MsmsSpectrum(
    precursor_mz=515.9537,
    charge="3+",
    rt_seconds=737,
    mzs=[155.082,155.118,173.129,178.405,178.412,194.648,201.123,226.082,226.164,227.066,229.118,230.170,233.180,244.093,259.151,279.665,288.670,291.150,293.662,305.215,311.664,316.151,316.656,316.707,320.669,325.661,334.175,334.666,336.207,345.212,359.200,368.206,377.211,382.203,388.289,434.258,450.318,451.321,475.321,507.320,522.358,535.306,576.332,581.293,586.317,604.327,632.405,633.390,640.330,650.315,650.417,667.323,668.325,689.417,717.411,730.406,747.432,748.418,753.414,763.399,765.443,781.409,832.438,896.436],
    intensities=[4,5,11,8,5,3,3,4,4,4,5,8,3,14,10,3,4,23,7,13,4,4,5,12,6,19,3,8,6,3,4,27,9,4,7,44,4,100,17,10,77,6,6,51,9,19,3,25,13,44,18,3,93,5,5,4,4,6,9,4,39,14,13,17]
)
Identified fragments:
451.321,y1+ +K(tmtpro)
226.164,y1++
522.358,y2+ +A
650.417,y3+ +Q
765.443,y4+ +D
434.258,b1+ +(tmtpro)-E
581.293,b2+ +M(ox)
668.325,b3+ +S
781.409,b4+ +I
896.436,b5+ +D
632.405,y3-H2O+
633.390,y3-NH3+
747.432,y4-H2O+
748.418,y4-NH3+
604.327,b3-CH4SO+
650.315,b3-H2O+
717.411,b4-CH4SO+
763.399,b4-H2O+
832.438,b5-CH4SO+
640.330,a3+
753.414,a4+
173.129,int(SI-CO)
201.123,int(SI)
229.118,int(ID)
244.093,int(DQ)
316.151,int(SID)
305.215,whole tag
Call: (tmtpro)-EM(ox)SIDQAK(tmtpro) (0.99)
Mods: a TMTpro tag on the N-terminus, oxidation on M2 and a TMTpro tag on K8 | Formula: C53[13C]14H114N12[15N]4O22S | Monoisotopic mass: 1544.8365 Da | Cleavages seen: 7 of 7 | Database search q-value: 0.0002 | Protein: Solute carrier family 12 member 2 (SLC12A2, P55011) | Position in protein: 834-841 | Species: Homo sapiens | Measured neutral mass: 1544.839 Da | Stretches of unproven order: none

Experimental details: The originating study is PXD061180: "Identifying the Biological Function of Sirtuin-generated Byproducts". The sample under study is from Homo sapiens. Conditions of this sample: strain: HCT116; material: cell lysate; extract: soluble fraction after 48-58 °C heat gradient; multiplexed treatments: water control, O-acetyl-ADP-ribose, ADP-ribose, nicotinamide, NAD, AMP (1 mM each). Digestion: trypsin. Instrument: Orbitrap Fusion Lumos, HCD.